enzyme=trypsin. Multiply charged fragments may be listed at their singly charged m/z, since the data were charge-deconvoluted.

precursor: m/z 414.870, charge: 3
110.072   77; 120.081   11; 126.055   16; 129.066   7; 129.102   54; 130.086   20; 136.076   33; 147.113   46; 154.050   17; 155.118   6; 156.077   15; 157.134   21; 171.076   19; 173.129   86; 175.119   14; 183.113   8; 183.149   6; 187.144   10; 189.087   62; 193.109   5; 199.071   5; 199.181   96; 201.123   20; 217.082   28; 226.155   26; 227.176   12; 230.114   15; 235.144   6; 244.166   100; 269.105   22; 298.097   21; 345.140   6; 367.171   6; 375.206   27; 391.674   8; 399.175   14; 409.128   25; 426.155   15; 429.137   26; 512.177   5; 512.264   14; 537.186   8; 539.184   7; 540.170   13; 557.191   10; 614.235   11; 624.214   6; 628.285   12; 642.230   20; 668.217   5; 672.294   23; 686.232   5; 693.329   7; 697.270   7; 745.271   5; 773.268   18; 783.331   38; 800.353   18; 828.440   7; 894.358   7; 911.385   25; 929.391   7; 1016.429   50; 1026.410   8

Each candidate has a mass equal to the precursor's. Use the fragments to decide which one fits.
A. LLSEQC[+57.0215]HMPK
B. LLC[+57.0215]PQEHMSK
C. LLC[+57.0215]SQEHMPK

Answer: A
Ion types: b and y; matched: 9 for A, 3 for B and 6 for C.

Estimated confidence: 99%
Ion assignments: y1 (147.113); y2 (244.166); y3 (375.206); y4 (512.264); y5 (672.294); y6 (800.353); y7 (929.391); y8 (1016.429); b2 (227.176); y1-H2O (129.102); y1-NH3 (130.086); y2-H2O (226.155); y6-NH3 (783.331); y7-H2O (911.385); a2 (199.181); int. LS-CO (173.129); int. LS-H2O (183.113); int. SE-CO (189.087); int. SE-H2O (199.071); int. LS (201.123); int. SE (217.082); int. HM (269.105); int. C[+57.0215]H (298.097); int. SEQ (345.140); int. QC[+57.0215]H (426.155); int. C[+57.0215]HM (429.137); immonium H (110.072)